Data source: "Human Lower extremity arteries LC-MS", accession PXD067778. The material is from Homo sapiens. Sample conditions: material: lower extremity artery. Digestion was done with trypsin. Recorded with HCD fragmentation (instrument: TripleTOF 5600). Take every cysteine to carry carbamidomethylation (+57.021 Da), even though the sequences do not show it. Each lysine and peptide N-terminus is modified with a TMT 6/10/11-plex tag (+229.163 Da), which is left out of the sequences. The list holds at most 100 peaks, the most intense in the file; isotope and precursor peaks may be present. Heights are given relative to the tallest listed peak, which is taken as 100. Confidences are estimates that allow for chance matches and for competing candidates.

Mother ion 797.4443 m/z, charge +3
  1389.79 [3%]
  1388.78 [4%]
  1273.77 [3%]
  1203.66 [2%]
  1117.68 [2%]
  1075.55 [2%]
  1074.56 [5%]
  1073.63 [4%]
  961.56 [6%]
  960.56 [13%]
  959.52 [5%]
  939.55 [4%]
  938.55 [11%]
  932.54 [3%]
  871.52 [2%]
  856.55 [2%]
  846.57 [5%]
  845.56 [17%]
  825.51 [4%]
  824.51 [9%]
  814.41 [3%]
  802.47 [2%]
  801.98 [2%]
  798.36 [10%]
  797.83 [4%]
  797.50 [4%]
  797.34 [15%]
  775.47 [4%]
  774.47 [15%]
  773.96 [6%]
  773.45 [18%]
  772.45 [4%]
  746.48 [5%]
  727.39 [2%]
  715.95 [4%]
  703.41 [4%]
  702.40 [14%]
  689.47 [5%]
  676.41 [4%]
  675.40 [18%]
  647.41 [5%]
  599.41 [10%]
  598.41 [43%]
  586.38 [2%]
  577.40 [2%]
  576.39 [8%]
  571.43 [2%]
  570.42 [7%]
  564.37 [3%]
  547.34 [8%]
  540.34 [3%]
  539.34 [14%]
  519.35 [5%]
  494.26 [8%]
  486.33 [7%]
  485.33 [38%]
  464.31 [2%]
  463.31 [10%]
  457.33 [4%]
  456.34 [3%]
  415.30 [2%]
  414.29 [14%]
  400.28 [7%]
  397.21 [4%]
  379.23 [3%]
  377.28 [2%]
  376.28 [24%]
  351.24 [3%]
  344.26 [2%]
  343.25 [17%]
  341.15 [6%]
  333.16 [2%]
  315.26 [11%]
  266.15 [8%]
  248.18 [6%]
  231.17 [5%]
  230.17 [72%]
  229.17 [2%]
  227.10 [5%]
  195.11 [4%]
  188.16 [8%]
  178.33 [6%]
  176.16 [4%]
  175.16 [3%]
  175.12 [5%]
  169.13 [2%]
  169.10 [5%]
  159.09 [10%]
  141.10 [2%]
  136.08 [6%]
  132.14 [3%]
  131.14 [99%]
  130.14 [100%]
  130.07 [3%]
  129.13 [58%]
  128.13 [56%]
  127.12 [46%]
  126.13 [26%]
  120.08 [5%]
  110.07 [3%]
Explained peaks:
mz,ion
376.28,y1 +K
539.34,y2 +Y
702.40,y3 +Y
959.52,y5 +WA
343.25,b1 +L
414.29,b2 +A
485.33,b3 +A
598.41,b4 +L
824.51,b6 +PE
938.55,b7 +N
315.26,a1
457.33,a3
570.42,a4
266.15,internal-PPA
341.15,internal-PEN
379.23,internal-PPAI
397.21,internal-PAID
494.26,internal-PPAID
136.08,imm. Y
159.09,imm. W
230.17,cleaved tag
126.13,tag reporter
127.12,tag reporter
128.13,tag reporter
129.13,tag reporter
130.14,tag reporter
131.14,tag reporter
132.14,tag reporter iso1
231.17,cleaved tag iso1
344.26,b1 iso1
377.28,y1 iso1
415.30,b2 iso1
486.33,b3 iso1
540.34,y2 iso1
571.43,a4 iso1
599.41,b4 iso1
703.41,y3 iso1
825.51,b6 iso1
939.55,b7 iso1
Ranked matches:
1. LAALPENPPAIDWAYYK (confident, 99%)
Mods: only the fixed ones; Monoisotopic mass: 2389.3088 Da; Precursor mass error: +1.0 ppm; Intensity explained: 70%; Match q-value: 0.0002; Source protein: ATP synthase peripheral stalk subunit d, mitochondrial (ATP5PD, O75947); Location: 42-58; Observed mass: 2389.311 Da